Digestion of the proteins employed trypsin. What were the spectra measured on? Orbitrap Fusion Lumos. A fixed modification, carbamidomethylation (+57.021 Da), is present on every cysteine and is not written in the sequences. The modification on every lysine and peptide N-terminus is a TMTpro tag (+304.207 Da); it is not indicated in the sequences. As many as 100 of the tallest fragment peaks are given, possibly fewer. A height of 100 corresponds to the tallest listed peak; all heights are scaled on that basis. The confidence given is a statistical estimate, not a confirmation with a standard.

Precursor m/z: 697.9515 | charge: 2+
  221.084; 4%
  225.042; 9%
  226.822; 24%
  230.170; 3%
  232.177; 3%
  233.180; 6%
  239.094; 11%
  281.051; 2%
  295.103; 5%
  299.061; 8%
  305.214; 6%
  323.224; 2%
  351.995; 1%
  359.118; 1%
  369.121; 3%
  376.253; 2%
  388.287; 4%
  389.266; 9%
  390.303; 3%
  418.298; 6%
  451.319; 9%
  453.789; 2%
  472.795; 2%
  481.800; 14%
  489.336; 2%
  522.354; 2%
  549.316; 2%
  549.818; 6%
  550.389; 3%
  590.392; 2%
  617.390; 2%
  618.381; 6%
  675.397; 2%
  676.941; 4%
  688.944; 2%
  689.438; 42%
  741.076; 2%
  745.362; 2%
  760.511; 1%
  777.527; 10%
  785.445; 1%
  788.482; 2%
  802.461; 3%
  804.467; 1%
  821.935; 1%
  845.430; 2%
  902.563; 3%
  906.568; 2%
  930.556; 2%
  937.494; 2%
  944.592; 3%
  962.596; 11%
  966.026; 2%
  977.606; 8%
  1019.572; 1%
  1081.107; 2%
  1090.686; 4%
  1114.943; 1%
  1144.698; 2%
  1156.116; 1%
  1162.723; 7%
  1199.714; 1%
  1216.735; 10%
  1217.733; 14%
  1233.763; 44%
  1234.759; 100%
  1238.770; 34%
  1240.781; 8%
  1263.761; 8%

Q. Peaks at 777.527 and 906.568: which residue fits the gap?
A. The residue matching the gap of 129.041 is glutamate (E), residue mass 129.043.

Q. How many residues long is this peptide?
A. The peptide has 7 residues.

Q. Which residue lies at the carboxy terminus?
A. Lysine (K).

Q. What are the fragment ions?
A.
y_1 +K 451.319
y_4 +GIR 777.527
y_4++ 389.266
y_5 +E 906.568
y_5++ 453.789
y_6 +A 977.606
b_1 +L 418.298
b_2 +A 489.336
b_3 +E 618.381
b_4 +G 675.397
b_5 +I 788.482
b_6 +R 944.592
b_6++ 472.795
a_1 390.303
parent-H2O++ 688.944
parent-NH3++ 689.438
cleaved tag 305.214

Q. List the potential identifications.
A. LAEGIRK
P(correct): 95%

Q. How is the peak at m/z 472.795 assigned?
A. m/z 472.795, ion b_6++, the first 6 residues (LAEGIR), charge 2+.

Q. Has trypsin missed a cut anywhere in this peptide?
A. 1 skipped, after R6.

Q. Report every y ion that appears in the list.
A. y1, y4, y5 and y6.

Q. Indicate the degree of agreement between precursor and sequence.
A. The expected m/z is 697.9524, making the error -1.3 ppm.